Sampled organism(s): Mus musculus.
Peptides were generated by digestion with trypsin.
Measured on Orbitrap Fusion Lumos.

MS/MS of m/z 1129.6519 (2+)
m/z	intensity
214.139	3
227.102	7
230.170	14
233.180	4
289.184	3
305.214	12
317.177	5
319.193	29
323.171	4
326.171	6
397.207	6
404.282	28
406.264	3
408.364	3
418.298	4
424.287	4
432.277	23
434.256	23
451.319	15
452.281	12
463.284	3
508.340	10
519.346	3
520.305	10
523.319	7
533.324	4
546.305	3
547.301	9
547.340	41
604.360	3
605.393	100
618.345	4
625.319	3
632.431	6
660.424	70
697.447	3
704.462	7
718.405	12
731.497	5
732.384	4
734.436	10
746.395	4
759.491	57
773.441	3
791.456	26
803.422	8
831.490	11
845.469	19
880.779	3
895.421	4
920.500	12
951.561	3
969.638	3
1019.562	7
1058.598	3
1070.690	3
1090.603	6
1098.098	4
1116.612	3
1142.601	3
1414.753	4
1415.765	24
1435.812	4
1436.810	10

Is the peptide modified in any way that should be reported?
Yes, namely a TMTpro tag on the N-terminus, oxidation on M10 and a TMTpro tag on K15.

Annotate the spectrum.
451.319 -> y1 +K(+304.21), 508.340 -> y2 +G, 605.393 -> y3 +P, 704.462 -> y4 +V, 434.256 -> b1 +(+304.21)-E, 547.340 -> b2 +L, 660.424 -> b3 +L, 759.491 -> b4 +V, 969.638 -> b6 +PL, 1435.812 -> y11-CH4SO, 406.264 -> a1, 519.346 -> a2, 632.431 -> a3, 731.497 -> a4, 305.214 -> intact tag

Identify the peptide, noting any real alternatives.
(+304.21)-ELLVPLTSSM(+15.99)YVPGK(+304.21)
Estimated confidence: very high
Could also be: none